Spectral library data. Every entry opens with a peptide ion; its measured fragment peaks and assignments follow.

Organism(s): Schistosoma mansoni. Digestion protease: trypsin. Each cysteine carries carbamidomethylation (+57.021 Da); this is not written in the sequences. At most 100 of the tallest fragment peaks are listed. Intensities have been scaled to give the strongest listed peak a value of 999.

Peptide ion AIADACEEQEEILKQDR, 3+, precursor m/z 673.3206
141.065; 60 | 147.113; 20 | 155.082; 14 | 157.134; 999 (a2) | 158.093; 21 (y1-17)
159.077; 62 (int AD-28) | 175.119; 193 (y1) | 183.150; 21 | 185.129; 387 (b2) | 187.072; 67 (int AD)
198.651; 70 | 199.072; 35 | 211.143; 17 | 212.103; 23 | 213.087; 20
226.119; 42 | 230.150; 19 | 232.075; 62 (int AC) | 238.118; 15 | 240.098; 22 (int EQ-18)
241.082; 13 (int EE-18) | 244.094; 57 | 249.161; 13 | 251.151; 12 | 256.093; 17
256.130; 13 | 256.166; 21 (b3) | 258.109; 91 (int EQ) | 258.145; 26 | 259.093; 19 (int EE)
262.086; 16 (int CE-28) | 266.465; 13 | 270.111; 17 | 275.136; 40 | 290.081; 74 (int CE)
290.146; 66 (y2) | 300.156; 16 (int IAD) | 327.130; 28 | 329.146; 17 | 329.219; 21
347.103; 55 (int DAC) | 361.119; 46 (int ACE) | 367.161; 13 | 369.141; 49 (int EEQ-18) | 371.193; 22 (b4)
385.135; 18 | 387.153; 28 (int EEQ) | 400.877; 19 | 401.053; 19 | 401.081; 15
401.114; 24 (int CEE-18) | 401.179; 19 (y3-17) | 418.141; 19 (int ADAC) | 418.204; 210 (y3) | 419.124; 58 (int CEE)
443.189; 13 | 473.919; 14 | 476.146; 17 (int DACE) | 490.161; 15 (int ACEE) | 498.183; 16
507.821; 13 | 513.242; 29 | 546.299; 276 (y4) | 547.184; 45 (int CEEQ) | 587.251; 16
605.188; 18 | 607.322; 23 | 623.350; 14 | 642.358; 14 (y5-17) | 644.835; 14
659.384; 393 (y5) | 676.225; 37 | 694.354; 27 | 722.677; 16 | 772.466; 202 (y6)
805.270; 28 | 824.384; 22 (y13^2) | 856.454; 19 | 857.440; 23 | 883.500; 24 (y7-18)
890.460; 67 | 901.508; 290 (y7) | 904.492; 411 | 975.519; 95 | 1030.556; 418 (y8)
1031.452; 20 | 1072.560; 120 | 1075.507; 22 | 1086.543; 20 | 1140.597; 30 (y9-18)
1141.581; 53 (y9-17) | 1158.614; 274 (y9) | 1218.613; 22 | 1269.631; 57 | 1287.652; 361 (y10)
1399.667; 26 (y11-17) | 1416.700; 194 (y11) | 1577.732; 42 | 1603.462; 45 | 1604.099; 57
Confidence: 0.99

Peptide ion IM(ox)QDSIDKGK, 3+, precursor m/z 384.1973
79.872; 28 | 80.751; 18 | 80.754; 36 | 80.758; 16 | 83.287; 17
84.045; 170 (Q-17 immonium) | 84.081; 500 (K-17 immonium) | 84.247; 19 | 86.097; 999 (L/I immonium) | 87.180; 18
88.040; 44 (D immonium) | 88.995; 27 | 94.680; 17 | 99.770; 25 | 101.071; 27 (Q immonium)
102.056; 35 | 104.510; 14 | 110.071; 57 | 112.633; 29 | 116.071; 18
119.443; 15 | 120.075; 16 | 120.081; 21 | 122.346; 16 | 129.102; 402 (y1-18)
130.086; 46 (y1-17) | 133.043; 16 | 136.076; 21 | 147.112; 81 (y1) | 157.108; 16
158.093; 16 | 165.069; 48 | 173.129; 43 | 175.119; 63 | 178.161; 17
178.942; 16 | 180.102; 135 | 186.125; 24 (y2-18) | 197.129; 38 (b2-64) | 198.304; 104
204.134; 130 (y2) | 209.140; 19 | 213.955; 48 | 226.119; 26 | 240.134; 20
244.129; 24 | 244.167; 27 | 251.151; 28 | 261.128; 17 (b2) | 276.101; 18
284.926; 21 | 289.932; 94 | 315.081; 18 | 331.125; 25 (int QDS) | 332.229; 151 (y3)
376.155; 25 | 391.192; 28 | 404.768; 36 | 419.653; 23 | 447.257; 205 (y4)
504.213; 28 (b4) | 537.328; 32 | 539.025; 24 | 560.337; 27 (y5) | 603.275; 36
604.275; 60 | 653.017; 30 | 679.306; 35 | 698.798; 33 | 713.531; 28
729.079; 39 | 755.970; 27 | 762.396; 36 (y7) | 1015.718; 41
Confidence: 0.99

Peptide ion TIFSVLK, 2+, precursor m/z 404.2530
58.066; 13 | 72.081; 138 (V immonium) | 74.061; 72 (a1) | 84.045; 24 | 84.081; 39 (K-17 immonium)
86.097; 201 (L/I immonium) | 101.071; 104 | 110.072; 13 | 120.081; 68 (F immonium) | 129.102; 80 (y1-18)
130.086; 35 (y1-17) | 136.076; 12 | 139.124; 22 | 143.118; 39 | 147.113; 92 (y1)
169.133; 17 | 185.165; 14 | 187.108; 16 (int SV) | 187.144; 999 (a2) | 198.819; 22
207.113; 11 (int FS-28) | 215.139; 81 (b2) | 217.097; 29 (int FS-18) | 233.165; 13 | 235.108; 55 (int FS)
242.186; 31 (y2-18) | 260.197; 170 (y2) | 283.238; 47 | 300.192; 15 (int SVL) | 316.166; 230 (int FSV-18)
334.176; 88 (int FSV) | 359.265; 53 (y3) | 419.265; 34 | 446.298; 95 (y4) | 447.261; 13 (int IFSV)
575.354; 15 (y5-18) | 593.365; 387 (y5) | 706.446; 14 (y6)
Confidence: 0.99

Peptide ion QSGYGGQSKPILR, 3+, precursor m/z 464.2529
101.071; 196 (a1) | 102.055; 42 | 110.071; 202 | 113.071; 43 | 115.050; 47 (int GG)
116.070; 34 | 119.049; 56 | 119.081; 48 | 126.055; 109 | 129.066; 48
129.102; 556 | 130.086; 69 | 132.076; 31 | 136.076; 999 (Y immonium) | 147.113; 76
149.023; 98 | 167.055; 91 | 171.076; 103 | 173.128; 36 | 175.119; 310 (y1)
181.060; 70 | 183.149; 75 (int PI-28) | 186.087; 40 (int GQ) | 188.103; 32 (a2) | 191.081; 39
193.097; 205 (int GY-28) | 197.128; 30 | 198.087; 70 (b2-18) | 199.071; 82 (b2-17) | 211.144; 60 (int PI)
216.099; 34 (b2) | 216.134; 125 (int SK) | 221.091; 45 (int GY) | 223.063; 33 | 228.097; 27
239.154; 89 | 243.109; 48 (int GGQ) | 251.150; 17 | 255.108; 25 (b3-18) | 260.196; 18
266.161; 35 | 271.175; 68 (y2-17) | 284.171; 57 | 285.119; 16 | 288.203; 102 (y2)
301.130; 16 | 303.178; 73 | 309.156; 17 | 315.176; 52 | 324.228; 22 (int PIL)
326.182; 16 | 330.140; 26 (int GGQS) | 339.176; 60 | 343.015; 40 | 359.028; 120
361.026; 649 | 371.239; 27 | 374.240; 16 | 390.176; 30 | 391.158; 27
395.238; 35 | 401.286; 107 (y3) | 412.266; 22 (y7-18^2) | 418.170; 33 (b4-18) | 430.174; 22
431.087; 115 | 457.252; 19 | 475.193; 35 (b5-18) | 481.314; 73 (y4-17) | 487.323; 31
498.339; 852 (y4) | 508.299; 22 | 513.278; 20 | 518.292; 19 | 532.213; 67 (b6-18)
538.344; 170 | 541.270; 41 | 549.241; 48 | 570.336; 32 | 576.274; 19
626.432; 105 (y5) | 632.270; 19 | 637.418; 50 | 660.271; 43 (b7-18) | 661.294; 26
669.350; 28 | 681.358; 46 | 695.450; 17 (y6-18) | 713.466; 274 (y6) | 719.048; 177
795.473; 28 | 824.495; 70 (y7-17) | 863.384; 22 | 882.515; 28 | 898.541; 95 (y8)
938.532; 60 (y9-17) | 955.570; 360 (y9) | 1033.539; 28 | 1118.636; 37 (y10) | 1175.645; 23 (y11)
Confidence: 0.99